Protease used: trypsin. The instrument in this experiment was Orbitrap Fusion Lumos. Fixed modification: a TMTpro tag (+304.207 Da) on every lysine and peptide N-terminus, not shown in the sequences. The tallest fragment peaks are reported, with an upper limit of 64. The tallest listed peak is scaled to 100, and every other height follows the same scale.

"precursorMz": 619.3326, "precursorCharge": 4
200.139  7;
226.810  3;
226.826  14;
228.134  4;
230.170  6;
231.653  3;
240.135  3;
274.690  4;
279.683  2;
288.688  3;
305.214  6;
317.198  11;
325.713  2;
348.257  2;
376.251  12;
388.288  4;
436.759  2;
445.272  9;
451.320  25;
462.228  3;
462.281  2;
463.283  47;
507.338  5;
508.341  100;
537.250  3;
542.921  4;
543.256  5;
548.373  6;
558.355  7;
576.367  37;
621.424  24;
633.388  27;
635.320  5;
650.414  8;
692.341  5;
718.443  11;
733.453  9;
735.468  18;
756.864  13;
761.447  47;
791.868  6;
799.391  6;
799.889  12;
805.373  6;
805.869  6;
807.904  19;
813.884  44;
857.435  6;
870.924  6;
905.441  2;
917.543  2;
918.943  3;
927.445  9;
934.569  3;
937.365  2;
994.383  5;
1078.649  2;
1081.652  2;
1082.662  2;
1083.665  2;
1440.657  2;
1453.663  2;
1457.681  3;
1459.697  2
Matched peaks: 451.320 = y1 | 508.341 = y2 | 621.424 = y3 | 735.468 = y4 | 807.904 = y12^2 | 857.435 = y13^2 | 376.251 = b1 | 463.283 = b2 | 576.367 = b3 | 633.388 = b4 | 761.447 = b5 | 917.543 = b7 | 718.443 = y4-NH3 | 799.391 = y12-NH3^2 | 445.272 = b2-H2O | 558.355 = b3-H2O | 348.257 = a1 | 548.373 = a3 | 733.453 = a5 | 200.139 = int QV-CO | 228.134 = int QV | 305.214 = intact tag | 799.889 = y12-NH3^2 M+1
ID: ASIGQVGNTDNENINLGK plus a sodium ion in place of a proton (+21.982 Da), site not determined
Assignment confidence: 0.90
Source protein: Large ribosomal subunit protein uL2 (rplB, Q6MJ17) | Position in protein: 190-207 | Protein's organism: Bdellovibrio bacteriovorus | Observed mass: 2473.301 Da